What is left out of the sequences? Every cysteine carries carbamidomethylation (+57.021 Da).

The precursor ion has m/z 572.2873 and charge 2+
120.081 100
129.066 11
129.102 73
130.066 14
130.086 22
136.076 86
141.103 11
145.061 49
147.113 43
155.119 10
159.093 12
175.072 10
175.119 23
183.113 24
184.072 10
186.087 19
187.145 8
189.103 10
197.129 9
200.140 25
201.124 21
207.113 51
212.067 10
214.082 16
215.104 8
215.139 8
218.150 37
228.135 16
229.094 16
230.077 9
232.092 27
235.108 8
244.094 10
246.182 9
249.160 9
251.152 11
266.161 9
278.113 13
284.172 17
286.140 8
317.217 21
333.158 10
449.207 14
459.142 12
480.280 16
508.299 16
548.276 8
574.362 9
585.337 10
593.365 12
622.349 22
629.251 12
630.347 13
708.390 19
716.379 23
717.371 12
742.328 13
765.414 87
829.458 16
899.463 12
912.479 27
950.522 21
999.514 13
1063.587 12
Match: SGSFGDIYVAK
Confidence in the match: very strong
Not ruled out: -
PTMs: none; Elemental formula: C52H78N12O17; Calculated monoisotopic mass: 1142.5608 Da; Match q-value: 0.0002; Observed mass: 1142.560 Da
Annotated peaks: F immonium at 120.081, y1-H2O at 129.102, y1-NH3 at 130.086, Y immonium at 136.076, b2 at 145.061, y1 at 147.113, y2-H2O at 200.140, y2-NH3 at 201.124, int. SF-CO at 207.113, b3-H2O at 214.082, y2 at 218.150, b3 at 232.092, int. SF at 235.108, int. GDI at 286.140, y3 at 317.217, y4 at 480.280, y5 at 593.365, y6 at 708.390, y7 at 765.414, y8 at 912.479, y9 at 999.514

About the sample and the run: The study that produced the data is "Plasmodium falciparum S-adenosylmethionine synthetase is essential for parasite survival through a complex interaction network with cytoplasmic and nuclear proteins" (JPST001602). Sample details: organism: Plasmodium falciparum; strain: NF54; extract: streptavidin pull-down of biotinylated proteins; method: nanoLC-MS/MS Orbitrap Exploris 480 DDA positive mode. The sample was digested using trypsin. How were the ions fragmented? By HCD.